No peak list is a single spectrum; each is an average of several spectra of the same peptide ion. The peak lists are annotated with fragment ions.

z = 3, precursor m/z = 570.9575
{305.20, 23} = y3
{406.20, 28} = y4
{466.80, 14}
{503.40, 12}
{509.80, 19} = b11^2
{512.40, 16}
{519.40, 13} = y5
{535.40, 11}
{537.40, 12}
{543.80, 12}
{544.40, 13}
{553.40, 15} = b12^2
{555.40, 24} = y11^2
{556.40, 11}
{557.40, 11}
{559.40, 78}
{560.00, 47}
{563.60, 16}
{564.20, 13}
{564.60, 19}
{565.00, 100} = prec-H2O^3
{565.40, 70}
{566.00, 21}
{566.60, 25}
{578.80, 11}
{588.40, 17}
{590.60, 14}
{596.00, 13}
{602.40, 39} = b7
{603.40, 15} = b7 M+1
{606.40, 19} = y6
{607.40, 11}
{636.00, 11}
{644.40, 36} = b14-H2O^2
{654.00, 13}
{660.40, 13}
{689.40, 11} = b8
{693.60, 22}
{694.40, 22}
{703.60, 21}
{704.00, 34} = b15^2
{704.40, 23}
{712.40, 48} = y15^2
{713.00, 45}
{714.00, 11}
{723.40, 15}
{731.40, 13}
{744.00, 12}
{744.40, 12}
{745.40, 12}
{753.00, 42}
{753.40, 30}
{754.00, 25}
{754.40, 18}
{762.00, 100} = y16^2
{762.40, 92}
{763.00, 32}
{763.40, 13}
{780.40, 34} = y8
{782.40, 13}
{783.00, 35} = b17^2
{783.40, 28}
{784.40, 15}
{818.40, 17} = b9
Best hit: GMVSGAVSEISSSLTGTK
How sure: 99%
Alternatives: n/a
Chemical formula: C70H123N19O28S | Calculated monoisotopic mass: 1709.8506 Da | Backbone bonds with an ion: 12 of 17 | Residues the ladder does not order: G1-M2, S4-V7, G16-T17

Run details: The sample under study is from Danio rerio. Frag. method: CID. Low-resolution MS/MS; allow 0.5 m/z on fragment masses.